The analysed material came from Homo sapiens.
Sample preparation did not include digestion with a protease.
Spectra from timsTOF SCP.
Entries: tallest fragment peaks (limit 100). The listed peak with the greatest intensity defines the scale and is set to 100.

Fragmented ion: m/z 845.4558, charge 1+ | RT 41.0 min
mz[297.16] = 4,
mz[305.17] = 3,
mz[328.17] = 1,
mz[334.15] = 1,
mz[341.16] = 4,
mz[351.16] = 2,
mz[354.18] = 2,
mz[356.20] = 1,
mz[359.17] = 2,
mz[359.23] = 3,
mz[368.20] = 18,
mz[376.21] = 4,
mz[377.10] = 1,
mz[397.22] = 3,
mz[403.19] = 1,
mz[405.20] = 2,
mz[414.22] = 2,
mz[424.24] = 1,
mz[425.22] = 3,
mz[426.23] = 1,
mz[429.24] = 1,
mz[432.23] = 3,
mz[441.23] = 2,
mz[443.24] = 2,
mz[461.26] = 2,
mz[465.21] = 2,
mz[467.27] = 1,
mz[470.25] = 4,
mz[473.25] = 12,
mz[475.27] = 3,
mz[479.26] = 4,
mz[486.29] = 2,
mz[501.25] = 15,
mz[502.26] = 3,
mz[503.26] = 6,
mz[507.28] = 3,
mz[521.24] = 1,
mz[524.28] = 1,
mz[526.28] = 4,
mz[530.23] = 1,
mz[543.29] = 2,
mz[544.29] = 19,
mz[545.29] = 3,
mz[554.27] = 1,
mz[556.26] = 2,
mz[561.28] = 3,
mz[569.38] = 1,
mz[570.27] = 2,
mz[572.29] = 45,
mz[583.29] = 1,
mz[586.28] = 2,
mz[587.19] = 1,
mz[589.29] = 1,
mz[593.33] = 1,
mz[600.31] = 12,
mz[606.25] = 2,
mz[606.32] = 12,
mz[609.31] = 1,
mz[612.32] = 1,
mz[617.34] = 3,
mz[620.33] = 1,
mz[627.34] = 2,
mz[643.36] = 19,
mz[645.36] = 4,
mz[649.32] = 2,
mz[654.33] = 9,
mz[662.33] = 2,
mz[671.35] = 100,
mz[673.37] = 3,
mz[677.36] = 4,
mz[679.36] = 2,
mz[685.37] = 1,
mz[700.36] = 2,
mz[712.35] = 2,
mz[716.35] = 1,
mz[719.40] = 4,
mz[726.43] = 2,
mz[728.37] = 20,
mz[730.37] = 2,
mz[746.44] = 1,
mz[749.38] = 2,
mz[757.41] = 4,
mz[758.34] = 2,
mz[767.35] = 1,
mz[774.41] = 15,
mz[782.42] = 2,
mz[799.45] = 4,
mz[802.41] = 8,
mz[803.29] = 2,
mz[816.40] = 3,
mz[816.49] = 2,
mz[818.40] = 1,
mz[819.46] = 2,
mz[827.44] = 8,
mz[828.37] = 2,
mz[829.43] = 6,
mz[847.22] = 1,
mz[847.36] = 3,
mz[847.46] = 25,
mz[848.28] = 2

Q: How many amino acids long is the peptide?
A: Length: 9 residues.

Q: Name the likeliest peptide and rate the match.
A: APAQGFVGV [almost certain, 99%]

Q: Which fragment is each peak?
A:
297.16,internal PAQ
351.16,b4-NH3
368.20,b4
397.22,a5
425.22,b5
432.23,internal QGFV
501.25,internal PAQGF
502.26,internal PAQGF iso1
544.29,a6
554.27,b6-H2O
572.29,b6
589.29,y6-NH3
600.31,internal PAQGFV
606.32,y6
643.36,a7
654.33,b7-NH3
671.35,b7
677.36,y7
728.37,b8
774.41,y8
827.44,precursor-H2O